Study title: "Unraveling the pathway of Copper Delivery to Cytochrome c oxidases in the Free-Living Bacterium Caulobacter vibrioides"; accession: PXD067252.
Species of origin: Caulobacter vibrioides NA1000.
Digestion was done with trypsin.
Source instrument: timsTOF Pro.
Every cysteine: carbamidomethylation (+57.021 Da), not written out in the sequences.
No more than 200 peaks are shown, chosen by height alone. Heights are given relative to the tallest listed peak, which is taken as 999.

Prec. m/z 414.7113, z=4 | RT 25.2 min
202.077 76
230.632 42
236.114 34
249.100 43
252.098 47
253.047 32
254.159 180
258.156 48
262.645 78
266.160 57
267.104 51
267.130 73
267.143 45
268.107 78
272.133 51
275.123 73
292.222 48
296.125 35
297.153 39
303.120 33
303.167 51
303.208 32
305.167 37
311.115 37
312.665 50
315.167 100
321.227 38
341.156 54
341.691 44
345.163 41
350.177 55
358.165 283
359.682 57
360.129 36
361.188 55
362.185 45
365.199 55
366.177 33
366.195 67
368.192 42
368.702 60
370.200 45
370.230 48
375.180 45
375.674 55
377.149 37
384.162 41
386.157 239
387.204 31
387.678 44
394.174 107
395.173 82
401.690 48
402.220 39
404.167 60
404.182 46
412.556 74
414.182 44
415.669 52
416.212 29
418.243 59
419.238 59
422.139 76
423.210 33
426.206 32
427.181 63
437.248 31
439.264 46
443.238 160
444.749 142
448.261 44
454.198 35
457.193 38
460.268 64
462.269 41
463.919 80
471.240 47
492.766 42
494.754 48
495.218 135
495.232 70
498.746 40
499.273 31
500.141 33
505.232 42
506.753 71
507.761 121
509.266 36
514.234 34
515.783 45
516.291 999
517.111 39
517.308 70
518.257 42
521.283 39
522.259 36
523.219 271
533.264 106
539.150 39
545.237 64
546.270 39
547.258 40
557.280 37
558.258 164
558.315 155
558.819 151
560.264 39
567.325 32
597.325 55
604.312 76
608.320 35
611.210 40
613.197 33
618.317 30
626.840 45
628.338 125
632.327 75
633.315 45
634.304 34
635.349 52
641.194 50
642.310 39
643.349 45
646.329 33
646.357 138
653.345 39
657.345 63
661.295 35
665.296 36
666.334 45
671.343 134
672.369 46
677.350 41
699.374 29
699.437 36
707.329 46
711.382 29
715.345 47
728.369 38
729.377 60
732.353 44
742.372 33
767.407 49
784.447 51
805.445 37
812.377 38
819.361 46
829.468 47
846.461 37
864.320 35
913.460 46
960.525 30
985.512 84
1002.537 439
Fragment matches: y3 +RER at 460.268 | y3^2 at 230.632 | y7^2 at 444.749 | y8 +N at 1002.537 | y9^2 +L at 558.315 | y10^2 +H at 626.840 | y11^3 +H at 463.919 | b2 +EH at 267.104 | b3 +H at 404.167 | b9^3 at 361.188 | y3-NH3 at 443.238 | y4-H2O at 557.280 | y4-NH3 at 558.258 | y5-NH3 at 671.343 | y8-NH3 at 985.512 | y8-H2O^2 at 492.766 | y10-NH3^2 at 618.317 | b2-H2O at 249.100 | b3-H2O at 386.157 | b4-H2O at 523.219 | b6-H2O^2 at 375.674 | b12-H2O^2 at 732.353 | internal LNS-H2O at 297.153 | internal LNS at 315.167 | y9^2 isotope at 558.819
Best match: EHHHLNSLIDRER
Reliability: probable, 90%
PTMs: none; Chemical formula: C69H110N26O22; Monoisotopic mass: 1654.8288 Da; Explained intensity: 26%; Cleavages seen: 7 of 12; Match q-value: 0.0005; Source protein: Metal-dependent hydrolase (CCNA_01406, A0A0H3C6G1); Neutral mass: 1654.816 Da